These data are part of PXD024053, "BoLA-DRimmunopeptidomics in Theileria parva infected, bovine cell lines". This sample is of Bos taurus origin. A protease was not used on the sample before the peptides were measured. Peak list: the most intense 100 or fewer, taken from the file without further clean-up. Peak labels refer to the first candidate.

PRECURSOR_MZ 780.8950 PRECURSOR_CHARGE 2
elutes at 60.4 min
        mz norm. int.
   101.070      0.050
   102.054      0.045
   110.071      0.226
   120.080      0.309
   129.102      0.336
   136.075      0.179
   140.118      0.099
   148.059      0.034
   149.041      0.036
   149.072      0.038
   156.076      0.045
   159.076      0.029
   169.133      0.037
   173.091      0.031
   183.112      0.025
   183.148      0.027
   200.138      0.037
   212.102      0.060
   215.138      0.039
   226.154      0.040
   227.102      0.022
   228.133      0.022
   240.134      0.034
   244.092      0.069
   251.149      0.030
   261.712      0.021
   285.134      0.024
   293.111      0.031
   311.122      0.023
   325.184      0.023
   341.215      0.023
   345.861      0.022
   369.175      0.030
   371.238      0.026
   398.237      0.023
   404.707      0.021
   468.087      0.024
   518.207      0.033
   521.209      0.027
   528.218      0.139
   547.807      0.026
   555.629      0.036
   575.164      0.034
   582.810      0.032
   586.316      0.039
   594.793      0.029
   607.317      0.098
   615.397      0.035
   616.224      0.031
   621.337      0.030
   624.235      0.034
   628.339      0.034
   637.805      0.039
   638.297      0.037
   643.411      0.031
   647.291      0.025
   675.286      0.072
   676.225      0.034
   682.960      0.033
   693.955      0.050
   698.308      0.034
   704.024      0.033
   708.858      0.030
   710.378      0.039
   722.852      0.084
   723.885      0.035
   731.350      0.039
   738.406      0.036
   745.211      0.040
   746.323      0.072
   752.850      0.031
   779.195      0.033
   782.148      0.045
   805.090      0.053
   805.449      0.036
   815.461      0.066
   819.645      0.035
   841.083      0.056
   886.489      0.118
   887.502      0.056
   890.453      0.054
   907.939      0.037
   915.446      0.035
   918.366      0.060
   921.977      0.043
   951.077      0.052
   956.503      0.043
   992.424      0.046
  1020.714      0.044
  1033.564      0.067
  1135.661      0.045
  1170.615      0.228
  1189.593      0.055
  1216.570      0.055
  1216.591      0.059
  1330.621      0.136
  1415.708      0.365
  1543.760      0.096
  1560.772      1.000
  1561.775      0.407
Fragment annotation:
1560.772,precursor
1561.775,precursor M+1
120.080,immonium F
1170.615,y12
110.071,immonium H
528.218,b5
1330.621,b14
886.489,y10
746.323,b7
675.286,b6
244.092,b3
1033.564,y11
815.461,y9
918.366,b9
1216.570,b12
643.411,y7
159.076,a2
647.291,a6
341.215,internal LGGI
228.133,internal LGG
Best candidate: DAGFHFAGDGKLGGIV
P(correct): 99%
Alternatives: none close
Modifications: none
Elemental formula: C71H105N19O21
Mass error: +1.4 ppm
Explained intensity: 45%
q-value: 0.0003
Protein match: Integrin beta-1 (ITGB1, P53712)
Taxon: Bos taurus
Measured neutral mass: 1559.775 Da
Order taken from the database: D1-G3, G8-D9, G10-L12, I15-V16